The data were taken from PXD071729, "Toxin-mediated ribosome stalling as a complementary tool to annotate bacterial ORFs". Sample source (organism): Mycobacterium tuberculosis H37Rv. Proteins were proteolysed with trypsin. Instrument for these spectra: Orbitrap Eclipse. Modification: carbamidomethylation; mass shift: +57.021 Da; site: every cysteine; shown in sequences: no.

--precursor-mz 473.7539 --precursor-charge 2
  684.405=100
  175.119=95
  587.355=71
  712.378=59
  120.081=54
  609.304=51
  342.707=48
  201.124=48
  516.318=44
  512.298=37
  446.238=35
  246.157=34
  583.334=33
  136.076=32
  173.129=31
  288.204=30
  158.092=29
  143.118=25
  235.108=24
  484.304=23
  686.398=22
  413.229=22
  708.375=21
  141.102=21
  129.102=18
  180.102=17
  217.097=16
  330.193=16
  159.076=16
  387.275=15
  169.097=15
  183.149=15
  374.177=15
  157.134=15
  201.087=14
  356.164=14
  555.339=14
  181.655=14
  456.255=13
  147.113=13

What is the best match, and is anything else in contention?
FDPAEVLR
Probability correct: 0.99
Could also be: none found

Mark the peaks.
imm(F): 120.081
PA-CO internal: 141.102
y(1)-NH3: 158.092
PA internal: 169.097
y(1): 175.119
AE internal: 201.087
a(2): 235.108
y(2): 288.204
y(6)^2+: 342.707
y(3): 387.275
y(4): 516.318
y(5): 587.355
y(6): 684.405
Likely co-fragmented peptide: RAGGAVAEVYAEAR, 3+, precursor 473.92. Ions: y(2) 246.157, b(5) 413.229, y(4) 446.238, b(6) 512.298, b(7) 583.334, y(5) 609.304, y(6) 708.375, b(8) 712.378